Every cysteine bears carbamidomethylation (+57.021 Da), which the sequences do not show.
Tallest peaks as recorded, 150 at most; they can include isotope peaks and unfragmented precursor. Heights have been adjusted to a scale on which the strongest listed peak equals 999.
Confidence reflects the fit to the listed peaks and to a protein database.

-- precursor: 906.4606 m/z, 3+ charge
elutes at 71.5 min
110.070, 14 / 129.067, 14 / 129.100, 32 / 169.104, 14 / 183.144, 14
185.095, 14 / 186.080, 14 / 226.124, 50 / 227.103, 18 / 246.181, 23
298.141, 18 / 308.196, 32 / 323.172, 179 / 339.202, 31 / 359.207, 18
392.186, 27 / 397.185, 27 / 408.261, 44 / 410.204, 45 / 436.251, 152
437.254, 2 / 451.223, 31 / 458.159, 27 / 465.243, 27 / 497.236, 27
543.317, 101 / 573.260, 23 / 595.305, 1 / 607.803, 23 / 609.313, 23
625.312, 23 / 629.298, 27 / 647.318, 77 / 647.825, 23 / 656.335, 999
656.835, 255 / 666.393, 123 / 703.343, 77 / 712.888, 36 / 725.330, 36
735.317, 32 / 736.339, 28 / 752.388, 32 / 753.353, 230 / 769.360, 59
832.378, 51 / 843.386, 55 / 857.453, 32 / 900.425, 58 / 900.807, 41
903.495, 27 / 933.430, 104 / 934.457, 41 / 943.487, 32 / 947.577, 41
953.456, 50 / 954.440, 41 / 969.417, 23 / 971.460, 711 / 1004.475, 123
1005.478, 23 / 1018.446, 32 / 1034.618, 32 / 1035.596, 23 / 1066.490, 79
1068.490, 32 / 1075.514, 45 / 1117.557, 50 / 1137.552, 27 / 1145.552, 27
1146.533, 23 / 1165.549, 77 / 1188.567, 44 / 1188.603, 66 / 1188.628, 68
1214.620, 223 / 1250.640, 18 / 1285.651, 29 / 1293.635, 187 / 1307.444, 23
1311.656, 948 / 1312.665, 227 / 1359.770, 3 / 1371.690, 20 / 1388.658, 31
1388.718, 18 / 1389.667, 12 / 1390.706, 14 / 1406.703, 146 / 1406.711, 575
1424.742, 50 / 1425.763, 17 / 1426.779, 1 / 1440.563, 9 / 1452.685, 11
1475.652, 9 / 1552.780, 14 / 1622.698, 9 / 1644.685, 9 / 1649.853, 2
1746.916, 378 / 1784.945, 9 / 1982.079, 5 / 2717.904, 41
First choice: AFPPSQSQGAPPQLPPLATECPAEVK [99%]
Precursor error: +2.5 ppm
Intensity explained: 74%
Bonds covered: 15 of 25
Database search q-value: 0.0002
Peak labels:
246.18	y2
543.32	y5
703.34	y6
832.38	y7
933.43	y8
1004.48	y9
1117.56	y10
1214.62	y11
607.80	y11(2+)
1311.66	y12
656.34	y12(2+)
1424.74	y13
712.89	y13(2+)
1552.78	y14
1649.85	y15
1746.92	y16
843.39	b8
900.43	b9
971.46	b10
1068.49	b11
1165.55	b12
1293.64	b13
1406.70	b14
1784.95	b18
647.32	y12-H2O(2+)
1406.71	y13-H2O
953.46	b10-H2O
954.44	b10-NH3
1388.72	b14-H2O
129.07	internal-GA
298.14	internal-PAE
308.20	internal-LPP
323.17	internal-PPQ
339.20	internal-PQL
410.20	internal-PPSQ
497.24	internal-PPSQS
647.83	y12-H2O(2+) 13C
656.84	y12(2+) 13C
1005.48	y9 13C
1312.67	y12 13C

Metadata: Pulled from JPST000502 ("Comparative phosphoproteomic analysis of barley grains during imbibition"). Experimental condition: organism: Hordeum vulgare; strain: Golden Promise; material: embryo; extract: phosphopeptide enrichment (HAMMOC, titania). enzyme=trypsin. Spectra were acquired on TripleTOF 5600.